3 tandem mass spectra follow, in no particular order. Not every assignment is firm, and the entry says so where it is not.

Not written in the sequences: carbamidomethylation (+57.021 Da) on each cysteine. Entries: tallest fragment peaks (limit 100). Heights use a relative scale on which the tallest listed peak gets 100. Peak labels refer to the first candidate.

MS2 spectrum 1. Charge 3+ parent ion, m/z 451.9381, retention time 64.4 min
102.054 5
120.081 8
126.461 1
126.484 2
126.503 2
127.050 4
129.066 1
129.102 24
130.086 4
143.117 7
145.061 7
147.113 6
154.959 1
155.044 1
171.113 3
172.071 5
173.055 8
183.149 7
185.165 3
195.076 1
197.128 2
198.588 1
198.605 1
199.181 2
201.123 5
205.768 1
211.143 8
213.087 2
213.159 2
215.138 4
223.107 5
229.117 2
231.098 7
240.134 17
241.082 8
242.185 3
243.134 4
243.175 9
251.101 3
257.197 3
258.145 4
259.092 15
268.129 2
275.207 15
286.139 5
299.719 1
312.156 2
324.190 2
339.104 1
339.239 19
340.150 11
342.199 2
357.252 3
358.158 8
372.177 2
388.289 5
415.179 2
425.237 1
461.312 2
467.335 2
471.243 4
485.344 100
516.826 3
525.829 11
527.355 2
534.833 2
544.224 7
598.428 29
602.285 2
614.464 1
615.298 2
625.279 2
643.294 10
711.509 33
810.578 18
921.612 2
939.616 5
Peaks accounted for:
147.11 → y1
275.21 → y2
388.29 → y3
485.34 → y4
243.18 → y4(2+)
598.43 → y5
299.72 → y5(2+)
711.51 → y6
810.58 → y7
939.62 → y8
534.83 → y9(2+)
173.06 → b2
286.14 → b3
415.18 → b4
544.22 → b5
643.29 → b6
129.10 → y1-18
130.09 → y1-17
257.20 → y2-18
467.34 → y4-18
921.61 → y8-18
461.31 → y8-18(2+)
525.83 → y9-18(2+)
155.04 → b2-18
268.13 → b3-18
625.28 → b6-18
145.06 → a2
258.15 → a3
615.30 → a6
143.12 → int. GI-28
171.11 → int. GI
183.15 → int. LP-28
185.17 → int. VL-28
201.12 → int. EV-28
211.14 → int. LP
213.16 → int. VL
215.14 → int. IE-28
229.12 → int. EV
231.10 → int. EE-28
241.08 → int. EE-18
242.19 → int. LK
243.13 → int. IE
259.09 → int. EE
324.19 → int. EVL-18
339.24 → int. PLK
340.15 → int. EEV-18
342.20 → int. EVL
358.16 → int. EEV
372.18 → int. IEE
471.24 → int. IEEV
102.05 → Imm-E
Candidate: DGIEEVLLPLKK, probability 99%
Modified residues: none
Cleavages seen: 10 of 11

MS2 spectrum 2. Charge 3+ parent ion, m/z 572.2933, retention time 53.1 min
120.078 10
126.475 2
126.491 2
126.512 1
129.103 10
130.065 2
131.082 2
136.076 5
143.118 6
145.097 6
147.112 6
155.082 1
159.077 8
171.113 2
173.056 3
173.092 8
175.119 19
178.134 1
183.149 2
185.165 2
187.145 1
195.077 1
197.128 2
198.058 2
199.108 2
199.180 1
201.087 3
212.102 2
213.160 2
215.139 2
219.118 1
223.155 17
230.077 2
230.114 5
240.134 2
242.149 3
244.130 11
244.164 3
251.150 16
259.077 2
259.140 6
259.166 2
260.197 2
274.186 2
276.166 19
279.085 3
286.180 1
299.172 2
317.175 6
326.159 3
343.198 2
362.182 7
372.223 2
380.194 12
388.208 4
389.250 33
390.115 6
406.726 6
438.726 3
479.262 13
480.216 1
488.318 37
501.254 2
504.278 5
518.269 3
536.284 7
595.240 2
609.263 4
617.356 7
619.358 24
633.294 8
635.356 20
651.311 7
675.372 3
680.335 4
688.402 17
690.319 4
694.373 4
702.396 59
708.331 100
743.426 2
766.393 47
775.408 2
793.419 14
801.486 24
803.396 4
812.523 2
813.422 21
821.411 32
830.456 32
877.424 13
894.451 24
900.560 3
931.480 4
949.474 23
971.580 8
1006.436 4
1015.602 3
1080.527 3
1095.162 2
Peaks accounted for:
175.12 → y1
276.17 → y2
389.25 → y3
488.32 → y4
635.36 → y5
766.39 → y6
894.45 → y7
504.28 → y8(2+)
251.15 → b2
380.19 → b3
479.26 → b4
240.13 → b4(2+)
536.28 → b5
651.31 → b6
326.16 → b6(2+)
708.33 → b7
821.41 → b8
949.47 → b9
259.14 → y2-17
372.22 → y3-17
702.40 → y6-64
830.46 → y7-64
877.42 → y7-17
438.73 → y7-18(2+)
362.18 → b3-18
518.27 → b5-18
633.29 → b6-18
690.32 → b7-18
803.40 → b8-18
223.16 → a2
680.34 → a7
793.42 → a8
143.12 → int. GL-28
171.11 → int. GL
173.06 → int. GD
185.17 → int. VI-28
187.15 → int. IT-28
197.13 → int. IT-18
213.16 → int. VI
215.14 → int. IT
230.08 → int. GDG
242.15 → int. LQ
279.09 → int. MM[Oxidation]
299.17 → int. GLQ
Candidate: HIEVGDGLQMM[Oxidation]VITR, probability 80%; else HIEVGDGLQM[Oxidation]MVITR, probability 20%
The peaks do not settle the modification site.
Probably mixed in: TAAVLALTEVR/2 at m/z 572.34, with b2 173.09, b3 244.13, y2 274.19, b4 343.20, y6 688.40, y7 801.49

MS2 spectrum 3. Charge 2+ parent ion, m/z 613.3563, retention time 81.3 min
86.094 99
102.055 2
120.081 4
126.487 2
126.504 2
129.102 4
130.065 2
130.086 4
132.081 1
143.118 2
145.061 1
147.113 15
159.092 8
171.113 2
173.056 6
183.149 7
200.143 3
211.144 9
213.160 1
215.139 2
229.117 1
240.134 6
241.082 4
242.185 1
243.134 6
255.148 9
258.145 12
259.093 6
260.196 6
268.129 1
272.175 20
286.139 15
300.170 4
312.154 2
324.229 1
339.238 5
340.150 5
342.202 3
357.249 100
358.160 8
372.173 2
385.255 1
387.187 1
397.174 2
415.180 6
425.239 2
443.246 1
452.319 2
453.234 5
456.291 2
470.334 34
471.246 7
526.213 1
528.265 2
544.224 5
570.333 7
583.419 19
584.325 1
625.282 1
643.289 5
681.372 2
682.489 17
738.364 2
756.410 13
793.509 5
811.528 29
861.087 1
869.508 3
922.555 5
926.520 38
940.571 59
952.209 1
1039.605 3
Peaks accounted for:
147.11 → y1
260.20 → y2
357.25 → y3
470.33 → y4
583.42 → y5
682.49 → y6
811.53 → y7
940.57 → y8
173.06 → b2
286.14 → b3
415.18 → b4
544.22 → b5
643.29 → b6
129.10 → y1-18
130.09 → y1-17
242.19 → y2-18
339.24 → y3-18
452.32 → y4-18
793.51 → y7-18
922.56 → y8-18
268.13 → b3-18
397.17 → b4-18
526.21 → b5-18
625.28 → b6-18
738.36 → b7-18
145.06 → a2
258.15 → a3
387.19 → a4
143.12 → int. GI-28
171.11 → int. GI
183.15 → int. LP-28
211.14 → int. LP
213.16 → int. VL
215.14 → int. IE-28
229.12 → int. EV
241.08 → int. EE-18
243.13 → int. IE
259.09 → int. EE
324.23 → int. LLP
340.15 → int. EEV-18
342.20 → int. EVL
358.16 → int. EEV
372.17 → int. IEE
471.25 → int. IEEV
86.09 → Imm-L/I
102.06 → Imm-E
Candidate: DGIEEVLLPLK, probability 99%
Modified residues: none
Cleavages seen: 9 of 10

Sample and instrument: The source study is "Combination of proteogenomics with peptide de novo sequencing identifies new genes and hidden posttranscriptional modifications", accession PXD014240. This one is from Sordaria macrospora. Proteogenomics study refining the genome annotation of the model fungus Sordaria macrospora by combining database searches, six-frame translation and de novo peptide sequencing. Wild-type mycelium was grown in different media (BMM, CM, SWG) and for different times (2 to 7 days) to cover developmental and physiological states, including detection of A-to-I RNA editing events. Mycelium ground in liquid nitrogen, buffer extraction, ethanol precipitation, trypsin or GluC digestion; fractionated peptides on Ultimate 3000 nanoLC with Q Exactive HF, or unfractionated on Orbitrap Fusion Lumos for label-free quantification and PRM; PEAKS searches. Proteins were proteolysed with trypsin.